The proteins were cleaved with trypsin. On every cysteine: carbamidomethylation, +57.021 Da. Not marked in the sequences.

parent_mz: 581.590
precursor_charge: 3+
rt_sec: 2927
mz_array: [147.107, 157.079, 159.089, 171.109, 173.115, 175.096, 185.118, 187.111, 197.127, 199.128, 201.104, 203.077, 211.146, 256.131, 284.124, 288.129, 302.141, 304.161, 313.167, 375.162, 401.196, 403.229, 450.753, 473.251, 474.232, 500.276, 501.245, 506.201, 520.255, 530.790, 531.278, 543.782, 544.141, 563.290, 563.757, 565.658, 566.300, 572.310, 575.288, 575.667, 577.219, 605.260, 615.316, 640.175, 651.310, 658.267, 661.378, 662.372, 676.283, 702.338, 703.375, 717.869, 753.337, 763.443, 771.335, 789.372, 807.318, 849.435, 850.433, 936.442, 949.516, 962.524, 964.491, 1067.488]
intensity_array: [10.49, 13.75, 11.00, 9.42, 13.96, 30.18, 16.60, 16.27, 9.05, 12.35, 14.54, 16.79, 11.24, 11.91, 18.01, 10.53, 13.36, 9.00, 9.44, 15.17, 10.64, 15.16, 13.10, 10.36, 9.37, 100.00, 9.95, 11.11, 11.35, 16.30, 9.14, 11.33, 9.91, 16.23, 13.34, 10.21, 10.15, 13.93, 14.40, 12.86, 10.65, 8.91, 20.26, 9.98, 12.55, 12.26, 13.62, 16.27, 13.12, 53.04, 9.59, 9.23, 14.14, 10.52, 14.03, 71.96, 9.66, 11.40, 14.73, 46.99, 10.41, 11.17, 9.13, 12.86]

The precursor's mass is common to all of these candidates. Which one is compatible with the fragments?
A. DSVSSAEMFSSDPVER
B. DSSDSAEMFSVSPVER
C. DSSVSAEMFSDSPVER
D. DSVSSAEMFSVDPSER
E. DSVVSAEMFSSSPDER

Best fit: A

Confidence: very strong
Peak assignments:
304.161,y2
403.229,y3
500.276,y4
615.316,y5
702.338,y6
789.372,y7
936.442,y8
1067.488,y9
302.141,b3
676.283,b7
807.318,b8
284.124,b3-H2O
658.267,b7-H2O